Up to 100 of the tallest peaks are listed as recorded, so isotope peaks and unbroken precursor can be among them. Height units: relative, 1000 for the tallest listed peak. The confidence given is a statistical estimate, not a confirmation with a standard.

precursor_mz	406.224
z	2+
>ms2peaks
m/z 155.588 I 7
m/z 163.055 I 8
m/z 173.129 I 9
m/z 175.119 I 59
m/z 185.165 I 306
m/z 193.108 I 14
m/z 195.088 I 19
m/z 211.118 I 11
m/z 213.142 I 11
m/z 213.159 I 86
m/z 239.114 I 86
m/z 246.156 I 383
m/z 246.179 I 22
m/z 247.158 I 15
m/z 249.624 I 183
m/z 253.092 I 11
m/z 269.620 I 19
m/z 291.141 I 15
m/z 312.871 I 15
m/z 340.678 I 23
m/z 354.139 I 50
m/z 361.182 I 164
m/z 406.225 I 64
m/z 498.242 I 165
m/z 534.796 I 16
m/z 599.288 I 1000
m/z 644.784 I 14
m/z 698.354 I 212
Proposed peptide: LVTHDAR, 99%
Chemical formula: C34H58N12O11
Calculated mass: 810.4348 Da
Matched intensity: 95%
Observed mass: 810.433 Da
Order taken from the database: none
Fragment matches: y1 (175.12), a2 (185.17), internal TH-CO (211.12), b2 (213.16), internal TH (239.11), y2 (246.16), y2 isotope (247.16), y4^2+ (249.62), internal HD (253.09), y5-H2O^2+ (291.14), y6-H2O^2+ (340.68), internal THD (354.14), y3 (361.18), precursor^2+ (406.23), y4 (498.24), y5 (599.29), y6 (698.35)

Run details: Sample: Homo sapiens. Sample conditions: strain: LS174T; material: colon epithelial cell line. Peptides were produced with trypsin as the protease. Instrument of acquisition: Q Exactive. Charge deconvolution was applied to those fragments whose charge was readable.